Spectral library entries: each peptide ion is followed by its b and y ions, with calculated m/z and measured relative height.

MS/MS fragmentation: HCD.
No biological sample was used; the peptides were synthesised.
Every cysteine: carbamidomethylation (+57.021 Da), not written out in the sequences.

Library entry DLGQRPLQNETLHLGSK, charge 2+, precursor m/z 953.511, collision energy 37
147.1128, 260 y(1); 229.1183, 220 b(2); 234.1448, 250 y(2); 291.1663, 600 y(3); 404.2504, 650 y(4); 541.3093, 420 y(5)
570.2994, 360 b(5); 576.2938, 100 b(10)^2+; 626.8177, 160 b(11)^2+; 751.8892, 210 b(13)^2+; 780.4363, 180 b(7); 836.9419, 90 b(15)^2+
839.4552, 80 y(15)^2+; 895.9972, 100 y(16)^2+; 908.4948, 280 b(8); 1022.5378, 120 b(9); 1151.5803, 250 b(10); 1252.6281, 440 b(11)
1365.7122, 1000 b(12); 1502.7710, 140 b(13)

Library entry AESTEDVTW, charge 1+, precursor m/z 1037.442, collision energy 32
201.0870, 790 b(2); 205.0972, 150 y(1); 288.1190, 330 b(3); 306.1448, 630 y(2); 389.1667, 170 b(4); 518.2093, 230 b(5)
633.2362, 1000 b(6); 732.3046, 230 b(7); 833.3523, 210 b(8)

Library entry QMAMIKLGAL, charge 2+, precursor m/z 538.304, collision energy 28
132.1019, 420 y(1); 203.1390, 130 y(2); 260.1064, 250 b(2); 260.1605, 70 y(3); 331.1435, 200 b(3); 373.2445, 200 y(4)
408.7542, 40 y(8)^2+; 462.1839, 50 b(4); 472.7564, 100 b(9)^2+; 474.2745, 310 y(9)^2+; 501.3395, 900 y(5); 614.4236, 1000 y(6)
745.4641, 520 y(7); 816.5012, 860 y(8); 947.5417, 90 y(9)

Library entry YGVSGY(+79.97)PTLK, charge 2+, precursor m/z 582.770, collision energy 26
147.1128, 40 y(1); 221.0921, 380 b(2); 260.1969, 10 y(2); 320.1605, 150 b(3); 407.1925, 50 b(4); 423.1939, 80 y(7)^2+
458.2973, 100 y(4); 464.2140, 10 b(5); 472.7281, 170 y(8)^2+; 501.2388, 20 y(9)^2+; 701.3270, 30 y(5); 707.2437, 20 b(6)
758.3484, 310 y(6); 845.3804, 1000 y(7); 944.4489, 120 y(8); 1001.4703, 230 y(9)

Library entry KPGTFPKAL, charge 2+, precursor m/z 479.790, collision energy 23
132.1019, 110 y(1); 203.1390, 530 y(2); 226.1550, 260 b(2); 331.2340, 40 y(3); 378.7238, 270 b(7)^2+; 384.2242, 50 b(4)
414.2423, 1000 b(8)^2+; 415.7422, 390 y(8)^2+; 428.2867, 150 y(4); 531.2925, 290 b(5); 575.3552, 50 y(5); 628.3453, 130 b(6)
733.4243, 210 y(7); 756.4403, 740 b(7); 827.4774, 70 b(8); 830.4771, 650 y(8)

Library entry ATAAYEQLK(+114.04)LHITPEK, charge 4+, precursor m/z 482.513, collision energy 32
147.1128, 360 y(1); 173.0921, 750 b(2); 244.1292, 180 b(3); 276.1554, 60 y(2); 315.1663, 130 b(4); 362.7030, 60 y(6)^2+
373.2082, 1000 y(3); 419.2451, 60 y(7)^2+; 474.2558, 570 y(4); 538.2946, 210 y(12)^3+; 540.3140, 420 y(8)^2+; 551.2983, 50 b(14)^3+
561.9737, 60 y(13)^3+; 587.3399, 200 y(5); 596.8561, 600 y(9)^2+; 660.8853, 180 y(10)^2+; 724.3988, 330 y(6); 725.4066, 550 y(11)^2+
806.9383, 380 y(12)^2+; 837.4828, 340 y(7); 842.4568, 180 y(13)^2+; 1079.6207, 200 y(8); 1192.7048, 100 y(9)

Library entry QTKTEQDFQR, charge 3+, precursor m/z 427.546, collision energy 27
175.1190, 260 y(1); 225.6266, 120 y(3)^2+; 230.1135, 10 b(2); 283.1401, 30 y(4)^2+; 294.6530, 20 b(5)^2+; 303.1775, 610 y(2)
347.1694, 30 y(5)^2+; 416.1958, 370 b(7)^2+; 450.2459, 910 y(3); 459.2562, 30 b(4); 526.2620, 180 y(8)^2+; 565.2729, 1000 y(4)
576.7858, 190 y(9)^2+; 588.2988, 220 b(5); 693.3315, 200 y(5); 822.3741, 70 y(6); 923.4218, 140 y(7)

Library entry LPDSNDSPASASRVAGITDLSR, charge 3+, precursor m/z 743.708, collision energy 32
175.1190, 90 y(1); 211.1441, 90 b(2); 262.1510, 20 y(2); 326.1711, 80 b(3); 375.2350, 330 y(3); 413.2031, 30 b(4)
490.2620, 20 y(4); 527.2460, 10 b(5); 587.8306, 50 y(11)^2+; 591.3097, 40 y(5); 623.3491, 50 y(12)^2+; 642.2729, 60 b(6)
666.8651, 100 y(13)^2+; 699.3364, 10 b(14)^2+; 702.3837, 80 y(14)^2+; 704.3937, 10 y(6); 734.8550, 20 b(15)^2+; 750.9101, 920 y(15)^2+
761.4152, 60 y(7); 763.3657, 10 b(16)^2+; 794.4261, 1000 y(16)^2+; 832.4523, 70 y(8); 851.9396, 380 y(17)^2+; 908.9610, 300 y(18)^2+
927.9451, 30 b(19)^2+; 931.5208, 60 y(9); 952.4771, 750 y(19)^2+; 1009.9905, 920 y(20)^2+; 1058.5168, 220 y(21)^2+

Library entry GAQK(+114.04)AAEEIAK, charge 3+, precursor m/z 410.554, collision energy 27
129.0659, 420 b(2); 147.1128, 250 y(1); 218.1499, 520 y(2); 250.1348, 110 b(4)^2+; 257.1244, 130 b(3); 285.6534, 70 b(5)^2+
321.1719, 30 b(6)^2+; 330.6818, 40 y(6)^2+; 331.2340, 270 y(3); 460.2766, 460 y(4); 487.2693, 260 y(8)^2+; 499.2623, 150 b(4)
551.2986, 50 y(9)^2+; 570.2994, 160 b(5); 586.8171, 10 y(10)^2+; 589.3192, 850 y(5); 641.3365, 70 b(6); 660.3563, 1000 y(6)
731.3934, 660 y(7); 770.3792, 30 b(7); 899.4218, 40 b(8)

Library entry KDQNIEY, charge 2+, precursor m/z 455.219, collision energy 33
182.0812, 1000 y(1); 243.6190, 10 b(4)^2+; 244.1292, 100 b(2); 311.1237, 20 y(2); 372.1878, 120 b(3); 486.2307, 310 b(4)
599.3148, 370 b(5); 666.3093, 30 y(5); 728.3574, 150 b(6)

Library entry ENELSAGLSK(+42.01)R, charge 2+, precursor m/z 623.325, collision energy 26
175.1190, 40 y(1); 244.0928, 130 b(2); 345.2245, 40 y(2); 373.1354, 270 b(3); 432.2565, 230 y(3); 437.2613, 10 y(8)^2+
486.2195, 50 b(4); 545.3406, 90 y(4); 573.2515, 30 b(5); 602.3621, 610 y(5); 644.2886, 20 b(6); 673.3992, 460 y(6)
701.3101, 10 b(7); 760.4312, 1000 y(7); 814.3941, 10 b(8); 873.5153, 280 y(8); 1002.5579, 140 y(9)

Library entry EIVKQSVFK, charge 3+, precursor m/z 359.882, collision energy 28
147.1128, 1000 y(1); 197.1284, 650 y(3)^2+; 294.1812, 600 y(2); 368.7213, 290 y(6)^2+; 393.2496, 90 y(3); 418.2554, 200 y(7)^2+
480.2816, 200 y(4); 608.3402, 260 y(5); 736.4352, 90 y(6)